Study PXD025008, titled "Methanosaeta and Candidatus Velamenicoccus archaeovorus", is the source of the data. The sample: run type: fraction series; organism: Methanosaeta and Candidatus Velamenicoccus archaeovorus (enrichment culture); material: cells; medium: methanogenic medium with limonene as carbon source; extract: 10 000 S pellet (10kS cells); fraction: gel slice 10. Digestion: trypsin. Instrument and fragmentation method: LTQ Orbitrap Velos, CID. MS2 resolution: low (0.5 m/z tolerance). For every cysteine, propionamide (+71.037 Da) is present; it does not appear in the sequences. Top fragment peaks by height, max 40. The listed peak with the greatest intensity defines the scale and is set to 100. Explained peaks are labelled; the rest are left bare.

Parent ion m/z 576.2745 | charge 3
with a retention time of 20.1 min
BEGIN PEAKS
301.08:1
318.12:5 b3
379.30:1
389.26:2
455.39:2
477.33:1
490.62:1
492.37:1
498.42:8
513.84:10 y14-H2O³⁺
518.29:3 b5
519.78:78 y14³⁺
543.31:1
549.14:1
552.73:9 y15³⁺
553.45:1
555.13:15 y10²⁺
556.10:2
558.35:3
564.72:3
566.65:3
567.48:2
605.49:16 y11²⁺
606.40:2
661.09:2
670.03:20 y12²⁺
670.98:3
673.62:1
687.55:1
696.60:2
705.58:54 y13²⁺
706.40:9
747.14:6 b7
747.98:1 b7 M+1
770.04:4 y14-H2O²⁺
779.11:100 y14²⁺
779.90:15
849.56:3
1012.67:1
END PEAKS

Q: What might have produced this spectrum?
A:
1. AVM(ox)AETQASSLKDM(ox)GR	99%

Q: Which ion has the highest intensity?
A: The signal at m/z 779.11 corresponds to y14²⁺, namely the last 14 residues (MAETQASSLKDMGR), charge 2+.

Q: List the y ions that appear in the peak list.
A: y10, y11, y12, y13, y14 and y15.